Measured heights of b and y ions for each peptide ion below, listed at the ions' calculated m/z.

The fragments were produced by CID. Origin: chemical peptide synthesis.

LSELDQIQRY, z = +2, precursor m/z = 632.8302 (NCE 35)
182.081;14 = y1,
201.123;65 = b2,
330.166;243 = b3,
338.182;999 = y2,
354.195;4 = y5(2+),
411.709;16 = y6(2+),
443.250;191 = b4,
466.241;935 = y3,
468.251;96 = y7(2+),
542.293;923 = b9(2+),
558.277;259 = b5,
576.288;117 = y9(2+),
579.325;457 = y4,
686.336;200 = b6,
707.383;430 = y5,
799.420;320 = b7,
822.410;801 = y6,
927.478;457 = b8,
935.495;351 = y7,
1064.537;176 = y8,
1083.579;51 = b9,
1151.569;49 = y9

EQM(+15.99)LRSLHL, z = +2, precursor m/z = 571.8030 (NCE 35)
235.142;4 = y4(2+),
258.108;26 = b2,
269.161;118 = y2,
313.193;9 = y5(2+),
337.668;8 = b5(2+),
381.184;12 = b6(2+),
382.245;10 = y3,
405.144;18 = b3,
437.726;8 = b7(2+),
443.252;46 = y7(2+),
469.277;42 = y4,
506.256;999 = b8(2+),
507.282;134 = y8(2+),
625.378;42 = y5,
674.329;36 = b5,
738.462;38 = y6,
761.361;13 = b6,
874.445;215 = b7,
885.497;41 = y7,
1011.504;11 = b8,
1013.556;3 = y8

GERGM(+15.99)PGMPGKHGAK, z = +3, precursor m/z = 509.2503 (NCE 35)
147.113;26 = y1,
172.090;18 = b3(2+),
187.071;5 = b2,
206.619;3 = y4(2+),
218.150;12 = y2,
274.118;20 = b5(2+),
275.171;46 = y3,
299.177;4 = y6(2+),
322.645;15 = b6(2+),
343.172;53 = b3,
347.703;365 = y7(2+),
351.155;174 = b7(2+),
400.194;17 = b4,
412.230;131 = y4,
413.224;183 = y8(2+),
416.676;537 = b8(2+),
441.734;24 = y9(2+),
465.202;27 = b9(2+),
490.261;69 = y10(2+),
493.713;87 = b10(2+),
540.325;23 = y5,
547.229;33 = b5,
557.760;20 = b11(2+),
563.778;9 = y11(2+),
592.289;16 = y12(2+),
597.347;71 = y6,
626.290;36 = b12(2+),
644.282;31 = b6,
654.800;59 = b13(2+),
690.319;376 = b14(2+),
694.399;999 = y7,
701.304;77 = b7,
825.440;19 = y8,
832.344;312 = b8,
882.461;6 = y9,
929.397;2 = b9,
979.514;2 = y10,
986.418;4 = b10,
1114.513;13 = b11,
1126.550;3 = y11,
1251.572;1 = b12

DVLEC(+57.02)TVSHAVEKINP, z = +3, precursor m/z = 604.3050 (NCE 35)
215.103;155 = b2,
230.114;25 = y2,
236.150;17 = y4(2+),
328.187;109 = b3,
343.198;24 = y3,
350.205;6 = y6(2+),
454.253;99 = y8(2+),
457.229;94 = b4,
471.293;59 = y4,
497.769;135 = y9(2+),
521.237;179 = b9(2+),
547.304;216 = y10(2+),
556.756;99 = b10(2+),
597.828;214 = y11(2+),
617.260;29 = b5,
670.811;49 = b12(2+),
677.843;407 = y12(2+),
699.404;73 = y6,
718.308;139 = b6,
734.859;74 = b13(2+),
742.364;674 = y13(2+),
770.441;51 = y7,
791.401;197 = b14(2+),
798.906;999 = y14(2+),
817.376;38 = b7,
848.422;987 = b15(2+),
848.440;987 = y15(2+),
904.408;25 = b8,
907.500;20 = y8,
994.532;19 = y9,
1041.467;16 = b9,
1093.600;18 = y10,
1112.504;57 = b10,
1211.573;7 = b11,
1340.615;5 = b12

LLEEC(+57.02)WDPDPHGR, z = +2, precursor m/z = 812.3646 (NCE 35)
232.140;15 = y2,
339.670;6 = y6(2+),
356.218;20 = b3,
369.199;22 = y3,
397.183;3 = y7(2+),
466.252;899 = y4,
485.261;39 = b4,
490.223;5 = y8(2+),
570.238;15 = y9(2+),
581.279;24 = y5,
634.759;42 = y10(2+),
645.291;65 = b5,
678.332;999 = y6,
699.281;150 = y11(2+),
725.309;6 = b12(2+),
755.823;70 = y12(2+),
793.359;253 = y7,
831.371;84 = b6,
946.398;650 = b7,
979.438;175 = y8,
1043.450;6 = b8,
1139.469;147 = y9,
1158.477;375 = b9,
1255.530;10 = b10,
1268.511;73 = y10,
1392.589;105 = b11,
1397.554;44 = y11,
1449.610;30 = b12,
1510.638;1 = y12

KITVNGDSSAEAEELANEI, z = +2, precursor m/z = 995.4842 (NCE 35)
343.234;16 = b3,
375.187;57 = y3,
442.302;52 = b4,
446.225;35 = y4,
487.251;15 = b10(2+),
551.772;3 = b11(2+),
556.345;30 = b5,
559.309;58 = y5,
587.291;12 = b12(2+),
613.367;12 = b6,
688.351;75 = y6,
716.334;45 = b14(2+),
728.394;96 = b7,
772.876;68 = b15(2+),
808.394;102 = b16(2+),
815.426;66 = b8,
817.394;68 = y7,
865.416;150 = b17(2+),
888.431;99 = y8,
902.458;82 = b9,
929.937;999 = b18(2+),
973.495;195 = b10,
1017.474;53 = y9,
1088.511;27 = y10,
1102.537;196 = b11,
1173.575;144 = b12,
1175.543;44 = y11,
1262.575;45 = y12,
1302.617;187 = b13,
1377.602;5 = y13,
1431.660;211 = b14,
1434.623;34 = y14,
1544.744;223 = b15,
1548.666;60 = y15,
1615.781;217 = b16,
1647.734;23 = y16,
1729.824;27 = b17,
1748.782;32 = y17,
1858.866;1 = b18,
1861.866;3 = y18

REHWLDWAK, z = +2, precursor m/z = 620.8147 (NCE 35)
218.150;50 = y2,
260.132;3 = y4(2+),
286.151;33 = b2,
305.148;14 = b4(2+),
361.690;16 = b5(2+),
404.229;494 = y3,
419.204;128 = b6(2+),
423.210;69 = b3,
478.243;12 = y7(2+),
512.243;178 = b7(2+),
519.256;110 = y4,
542.764;4 = y8(2+),
547.762;304 = b8(2+),
609.289;61 = b4,
632.340;40 = y5,
722.373;161 = b5,
818.420;62 = y6,
837.400;999 = b6,
955.478;38 = y7,
1023.480;151 = b7,
1084.521;17 = y8,
1094.517;267 = b8

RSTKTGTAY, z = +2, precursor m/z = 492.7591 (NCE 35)
182.081;93 = y1,
244.140;24 = b2,
253.118;51 = y2,
345.188;94 = b3,
354.166;35 = y3,
371.193;178 = y7(2+),
402.222;999 = b8(2+),
411.187;347 = y4,
414.709;575 = y8(2+),
512.235;44 = y5,
631.352;124 = b6,
640.330;52 = y6,
732.400;57 = b7,
741.378;52 = y7,
803.437;57 = b8,
828.410;39 = y8

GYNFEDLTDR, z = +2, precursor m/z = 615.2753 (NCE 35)
175.119;83 = y1,
221.092;126 = b2,
290.146;201 = y2,
310.156;55 = y5(2+),
335.135;219 = b3,
391.194;470 = y3,
482.203;439 = b4,
504.278;269 = y4,
505.233;845 = y8(2+),
586.765;939 = y9(2+),
619.305;50 = y5,
726.273;185 = b6,
748.347;999 = y6,
839.357;303 = b7,
895.416;752 = y7,
940.405;116 = b8,
1009.458;533 = y8,
1055.432;160 = b9,
1172.522;6 = y9

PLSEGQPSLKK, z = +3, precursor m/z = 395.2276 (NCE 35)
138.108;1 = y2(2+),
147.113;45 = y1,
211.144;157 = b2,
238.166;2 = y4(2+),
275.208;26 = y2,
286.692;589 = y5(2+),
298.176;79 = b3,
350.721;3 = y6(2+),
379.232;130 = y7(2+),
388.292;51 = y3,
427.219;160 = b4,
443.753;18 = y8(2+),
475.324;95 = y4,
484.240;119 = b5,
487.269;719 = y9(2+),
519.285;31 = b10(2+),
543.811;161 = y10(2+),
572.377;999 = y5,
612.299;185 = b6,
700.435;4 = y6,
709.352;1 = b7,
757.457;24 = y7,
796.384;3 = b8,
886.499;2 = y8,
909.468;16 = b9,
973.531;1 = y9

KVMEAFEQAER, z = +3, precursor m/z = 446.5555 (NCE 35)
175.119;122 = y1,
180.109;1 = b3(2+),
188.103;15 = y3(2+),
228.171;38 = b2,
244.631;5 = b4(2+),
252.132;182 = y4(2+),
280.149;23 = b5(2+),
304.162;359 = y2,
316.654;263 = y5(2+),
353.683;301 = b6(2+),
359.211;161 = b3,
375.199;788 = y3,
390.188;306 = y6(2+),
418.205;912 = b7(2+),
425.706;131 = y7(2+),
482.234;647 = b8(2+),
488.254;176 = b4,
490.228;106 = y8(2+),
503.257;999 = y4,
517.752;388 = b9(2+),
555.748;60 = y9(2+),
559.291;832 = b5,
582.274;84 = b10(2+),
605.282;61 = y10(2+),
632.300;428 = y5,
706.359;473 = b6,
779.368;24 = y6,
835.402;172 = b7,
850.405;2 = y7,
963.460;15 = b8,
979.448;2 = y8,
1034.498;1 = b9

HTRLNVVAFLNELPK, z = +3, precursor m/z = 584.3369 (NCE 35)
179.128;2 = y3(2+),
198.111;2 = b3(2+),
239.114;17 = b2,
244.166;367 = y2,
311.675;71 = b5(2+),
357.213;180 = y6(2+),
357.250;180 = y3,
361.209;525 = b6(2+),
395.215;16 = b3,
410.743;947 = b7(2+),
430.747;118 = y7(2+),
446.262;998 = b8(2+),
466.266;64 = y8(2+),
486.292;61 = y4,
508.299;24 = b4,
515.800;46 = y9(2+),
519.796;574 = b9(2+),
565.334;139 = y10(2+),
576.338;330 = b10(2+),
600.335;402 = y5,
622.342;74 = b5,
622.356;74 = y11(2+),
633.359;151 = b11(2+),
697.881;713 = b12(2+),
713.419;446 = y6,
721.410;313 = b6,
754.423;817 = b13(2+),
756.948;82 = y13(2+),
807.472;337 = y14(2+),
820.479;192 = b7,
860.488;669 = y7,
891.516;141 = b8,
931.525;999 = y8,
1030.593;103 = y9,
1038.584;58 = b9,
1129.662;5 = y10,
1151.668;30 = b10,
1243.704;3 = y11,
1265.711;3 = b11,
1394.754;4 = b12

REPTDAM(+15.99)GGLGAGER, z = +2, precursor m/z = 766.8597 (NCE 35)
286.151;48 = b2,
304.162;2 = y2,
361.183;7 = y3,
383.204;3 = b3,
409.179;1 = b7(2+),
432.206;7 = y9(2+),
432.220;7 = y4,
466.201;4 = b9(2+),
484.251;17 = b4,
489.242;14 = y5,
522.743;6 = b10(2+),
525.238;6 = y11(2+),
551.253;5 = b11(2+),
575.761;4 = y12(2+),
586.772;9 = b12(2+),
599.278;999 = b5,
602.326;17 = y6,
615.283;7 = b13(2+),
624.288;11 = y13(2+),
659.347;27 = y7,
670.315;30 = b6,
679.804;11 = b14(2+),
688.809;9 = y14(2+),
716.369;50 = y8,
817.351;25 = b7,
863.404;10 = y9,
874.372;11 = b8,
931.394;17 = b9,
934.441;667 = y10,
1044.478;29 = b10,
1049.468;14 = y11,
1101.499;15 = b11,
1150.516;4 = y12,
1172.536;18 = b12,
1229.558;12 = b13,
1247.568;72 = y13,
1358.600;73 = b14,
1376.611;30 = y14